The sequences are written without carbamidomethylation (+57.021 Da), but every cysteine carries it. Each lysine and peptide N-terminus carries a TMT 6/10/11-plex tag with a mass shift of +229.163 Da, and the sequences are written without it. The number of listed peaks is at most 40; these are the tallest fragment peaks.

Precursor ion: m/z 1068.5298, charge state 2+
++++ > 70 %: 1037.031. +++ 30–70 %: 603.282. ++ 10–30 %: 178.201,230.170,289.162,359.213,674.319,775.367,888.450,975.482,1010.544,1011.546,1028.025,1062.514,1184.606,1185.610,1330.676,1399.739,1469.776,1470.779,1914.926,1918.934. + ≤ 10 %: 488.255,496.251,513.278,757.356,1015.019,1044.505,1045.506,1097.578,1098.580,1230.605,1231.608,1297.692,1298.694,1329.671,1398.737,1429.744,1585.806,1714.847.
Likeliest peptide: EEDATLSSPAVVMPTM[+15.9949]GR (low, 50%); or EEDATLSSPAVVM[+15.9949]PTMGR (low, 50%)
Same sequence; the site is what is uncertain.
Taxon: Mus musculus
Peak labels for the first candidate: 230.170 whole tag; 359.213 b1; 488.255 b2; 513.278 y5-CH4SO; 603.282 b3; 674.319 b4; 757.356 b5-H2O; 775.367 b5; 888.450 b6; 975.482 b7; 1010.544 y10-CH4SO; 1044.505 b8-H2O; 1045.506 b8-H2O M+1; 1062.514 b8; 1097.578 y11-CH4SO; 1098.580 y11-CH4SO M+1; 1184.606 y12-CH4SO; 1230.605 b10; 1231.608 b10 M+1; 1297.692 y13-CH4SO; 1298.694 y13-CH4SO M+1; 1329.671 b11; 1330.676 b11 M+1; 1398.737 y14-CH4SO; 1469.776 y15-CH4SO

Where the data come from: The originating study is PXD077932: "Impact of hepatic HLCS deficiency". organism=Mus musculus. Sample conditions: run type: fraction series; material: liver; genotype: Hlcs floxed; time: 24 h fasted; tmt mix: eGFP-injected control and iCre-injected Hlcs liver knockout; fraction: 24. The enzyme used for digestion was trypsin. Instrument: Orbitrap Fusion Lumos, HCD.